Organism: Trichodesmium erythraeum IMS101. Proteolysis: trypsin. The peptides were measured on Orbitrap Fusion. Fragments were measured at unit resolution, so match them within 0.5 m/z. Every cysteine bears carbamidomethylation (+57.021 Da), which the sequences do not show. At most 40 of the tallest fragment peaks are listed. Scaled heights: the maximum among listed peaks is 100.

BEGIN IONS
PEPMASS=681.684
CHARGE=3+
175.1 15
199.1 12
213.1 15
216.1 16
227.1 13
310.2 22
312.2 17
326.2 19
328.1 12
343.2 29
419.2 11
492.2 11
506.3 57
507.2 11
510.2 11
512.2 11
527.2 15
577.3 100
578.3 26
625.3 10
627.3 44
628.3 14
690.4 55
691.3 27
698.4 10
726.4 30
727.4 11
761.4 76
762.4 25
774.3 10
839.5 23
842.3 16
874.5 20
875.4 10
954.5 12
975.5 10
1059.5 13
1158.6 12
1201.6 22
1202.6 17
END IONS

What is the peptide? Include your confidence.
TNPDVSLDPETLALAYPAR, probability 99%

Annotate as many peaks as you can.
577.3  y5
761.4  y7
506.3  y4
690.4  y6
343.2  y3
691.3  y6 isotope
578.3  y5 isotope
762.4  y7 isotope
1201.6  y11
874.5  y8
326.2  y3-17
1202.6  y11 isotope
842.3  b8
216.1  b2
527.2  b5
175.1  y1
199.1  b2-17
507.2  y4 isotope
510.2  b5-17
975.5  y9
875.4  y8 isotope

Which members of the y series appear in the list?
y1, y3, y4, y5, y6, y7, y8, y9 and y11.

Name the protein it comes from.
Photosystem II extrinsic protein V (psbV, Q111E9), residues 72 to 90.

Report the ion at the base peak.
What appears at m/z 577.3 is y5, namely the last 5 residues (AYPAR), charge 1+.